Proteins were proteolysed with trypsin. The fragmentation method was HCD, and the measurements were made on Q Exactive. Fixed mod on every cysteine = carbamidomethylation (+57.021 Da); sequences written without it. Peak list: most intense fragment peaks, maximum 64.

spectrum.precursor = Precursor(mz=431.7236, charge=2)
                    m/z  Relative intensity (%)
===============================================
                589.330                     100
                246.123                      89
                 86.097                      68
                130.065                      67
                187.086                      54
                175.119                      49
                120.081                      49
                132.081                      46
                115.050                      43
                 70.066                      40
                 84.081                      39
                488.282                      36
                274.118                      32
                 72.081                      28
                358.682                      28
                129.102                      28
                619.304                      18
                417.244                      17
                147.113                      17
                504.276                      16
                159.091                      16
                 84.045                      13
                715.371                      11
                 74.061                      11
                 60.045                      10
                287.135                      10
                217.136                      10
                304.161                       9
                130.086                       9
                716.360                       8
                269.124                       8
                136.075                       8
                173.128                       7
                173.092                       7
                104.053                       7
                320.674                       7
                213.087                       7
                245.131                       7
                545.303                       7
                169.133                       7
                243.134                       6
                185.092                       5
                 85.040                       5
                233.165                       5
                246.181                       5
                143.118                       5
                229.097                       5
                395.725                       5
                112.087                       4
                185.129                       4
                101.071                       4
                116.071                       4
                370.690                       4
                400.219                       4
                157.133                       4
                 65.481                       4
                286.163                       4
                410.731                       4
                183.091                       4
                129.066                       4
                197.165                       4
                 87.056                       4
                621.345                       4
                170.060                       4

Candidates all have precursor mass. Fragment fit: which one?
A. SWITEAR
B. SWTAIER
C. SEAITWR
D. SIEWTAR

Answer: B

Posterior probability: 99%
Explained peaks: {"a1": 60.05, "imm(T)": 74.06, "imm(E-18)": 84.05, "imm(L/I)": 86.10, "imm(R-17)": 112.09, "imm(W)": 159.09, "y1": 175.12, "a2": 246.12, "b2": 274.12, "y5-18^2": 286.16, "y2-17": 287.14, "y2": 304.16, "y3-17": 400.22, "y3": 417.24, "y4": 488.28, "y5": 589.33}